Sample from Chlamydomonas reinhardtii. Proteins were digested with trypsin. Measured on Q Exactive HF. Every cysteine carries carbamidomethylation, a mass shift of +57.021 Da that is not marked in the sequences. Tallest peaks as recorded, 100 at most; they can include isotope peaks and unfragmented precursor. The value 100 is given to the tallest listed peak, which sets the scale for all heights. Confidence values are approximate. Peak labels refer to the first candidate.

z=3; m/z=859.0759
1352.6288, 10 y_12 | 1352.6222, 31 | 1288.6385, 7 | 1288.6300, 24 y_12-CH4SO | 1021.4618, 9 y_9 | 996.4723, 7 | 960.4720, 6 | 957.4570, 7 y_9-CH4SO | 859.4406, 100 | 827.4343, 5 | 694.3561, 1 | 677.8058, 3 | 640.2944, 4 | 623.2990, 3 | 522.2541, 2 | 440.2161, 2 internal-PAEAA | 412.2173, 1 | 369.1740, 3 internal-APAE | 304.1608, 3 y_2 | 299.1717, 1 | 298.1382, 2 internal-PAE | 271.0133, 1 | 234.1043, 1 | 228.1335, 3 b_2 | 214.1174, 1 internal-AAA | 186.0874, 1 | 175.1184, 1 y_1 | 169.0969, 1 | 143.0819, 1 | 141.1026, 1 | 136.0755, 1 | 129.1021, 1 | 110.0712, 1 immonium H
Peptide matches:
* LNVDAAPAEAAAEPPHPSGM[Oxidation]TLDER, 0.90
PTMs: oxidation on M20
Chemical formula: C108H171N31O40S
Precursor error: +1.5 ppm
Matched intensity: 27%
Bond coverage: 5 of 24
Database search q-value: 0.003
Source protein: tyrosine--tRNA ligase (CHLRE_03g145727v5, A0A2K3DVA7)
Location: 21-45
Species: Chlamydomonas reinhardtii
Order not shown by the fragments: L1-N2, V3-E13, P14-H16, P17-D23